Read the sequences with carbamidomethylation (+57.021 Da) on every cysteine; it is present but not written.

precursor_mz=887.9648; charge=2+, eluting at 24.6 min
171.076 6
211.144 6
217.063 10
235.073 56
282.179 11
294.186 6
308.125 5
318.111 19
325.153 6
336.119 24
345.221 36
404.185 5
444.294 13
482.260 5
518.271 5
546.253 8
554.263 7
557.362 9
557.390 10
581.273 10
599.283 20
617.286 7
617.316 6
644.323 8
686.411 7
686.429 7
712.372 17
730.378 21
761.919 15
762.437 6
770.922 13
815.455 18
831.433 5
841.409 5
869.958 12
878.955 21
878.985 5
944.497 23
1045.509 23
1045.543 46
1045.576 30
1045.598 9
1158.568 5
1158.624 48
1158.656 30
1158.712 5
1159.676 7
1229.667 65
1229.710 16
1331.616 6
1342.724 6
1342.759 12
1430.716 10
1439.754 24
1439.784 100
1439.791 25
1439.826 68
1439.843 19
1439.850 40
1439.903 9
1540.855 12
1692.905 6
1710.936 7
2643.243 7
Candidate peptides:
* M(+15.99)STPLALTEEELVGLR | 99%
PTMs: oxidation on M1
Theoretical neutral mass: 1773.9183 Da
Matched intensity: 59%
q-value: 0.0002
Neutral mass: 1773.915 Da
Peak annotations: {"b2-CH4SO": 171.076, "PL internal": 211.144, "b2-H2O": 217.063, "b2": 235.073, "PLA internal": 282.179, "a3": 308.125, "b3-H2O": 318.111, "b3": 336.119, "y3": 345.221, "y4": 444.294, "b5-CH4SO": 482.260, "b5": 546.253, "y5": 557.390, "b6-H2O": 599.283, "b6": 617.286, "y6": 686.429, "b7-H2O": 712.372, "b7": 730.378, "y14-H2O++": 761.919, "y14-NH3++": 762.437, "y14++": 770.922, "y7": 815.455, "b8": 831.433, "prec-H2O++": 878.955, "y8": 944.497, "y9": 1045.543, "y10": 1158.624, "y11": 1229.667, "b12": 1331.616, "y12": 1342.759, "b13": 1430.716, "y13": 1439.826, "y14": 1540.855}

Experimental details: Sample conditions: organism: Mycobacterium bovis BCG; medium: Sauton medium; extract: SDS-PAGE gel band, in-gel trypsin digest. Digestion of the proteins employed trypsin. Note that the instrument was TripleTOF 5600.